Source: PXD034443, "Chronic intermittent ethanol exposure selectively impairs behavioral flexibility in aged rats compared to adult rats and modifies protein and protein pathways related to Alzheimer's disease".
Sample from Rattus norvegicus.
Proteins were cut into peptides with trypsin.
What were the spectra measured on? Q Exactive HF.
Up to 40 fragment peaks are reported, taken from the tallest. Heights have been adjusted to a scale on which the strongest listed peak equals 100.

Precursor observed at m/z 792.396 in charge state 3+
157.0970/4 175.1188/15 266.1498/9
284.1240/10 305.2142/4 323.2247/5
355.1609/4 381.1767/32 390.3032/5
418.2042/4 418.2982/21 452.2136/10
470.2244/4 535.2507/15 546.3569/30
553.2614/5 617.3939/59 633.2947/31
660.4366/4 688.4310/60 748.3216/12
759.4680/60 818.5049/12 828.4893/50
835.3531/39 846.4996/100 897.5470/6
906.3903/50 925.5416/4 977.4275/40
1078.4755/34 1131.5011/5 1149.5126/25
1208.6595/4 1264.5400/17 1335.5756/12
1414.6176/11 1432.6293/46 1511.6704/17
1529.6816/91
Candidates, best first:
* [TMTpro]-IQAAASPPAN[Deamidated]ATAASDTNAGDR, 99%
Formula: C91[13C]7H160N28[15N]2O38; Monoisotopic mass: 2374.1685 Da; Intensity explained: 97%; Backbone bonds with an ion: 18 of 21; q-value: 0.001; From protein: Glycogen synthase kinase-3 beta (Gsk3b, P18266); Position in protein: 384-405; Organism: Rattus norvegicus; Observed mass: 2374.166 Da
Annotation: 175.1188 = y1; 266.1498 = int(PPA); 284.1240 = int(PAN[Deamidated]); 305.2142 = intact tag; 355.1609 = int(PAN[Deamidated]A); 381.1767 = int(PPAN[Deamidated]); 390.3032 = a1; 418.2042 = y4; 418.2982 = b1; 452.2136 = int(PPAN[Deamidated]A); 546.3569 = b2; 553.2614 = int(PPAN[Deamidated]AT); 617.3939 = b3; 633.2947 = y6; 660.4366 = a4; 688.4310 = b4; 748.3216 = y7; 759.4680 = b5; 818.5049 = a6; 828.4893 = b6-H2O; 835.3531 = y8; 846.4996 = b6; 906.3903 = y9; 925.5416 = b7-H2O; 977.4275 = y10; 1078.4755 = y11; 1131.5011 = y12-H2O; 1149.5126 = y12; 1208.6595 = b10-H2O; 1264.5400 = y13; 1335.5756 = y14; 1414.6176 = y15-H2O; 1432.6293 = y15; 1511.6704 = y16-H2O; 1529.6816 = y16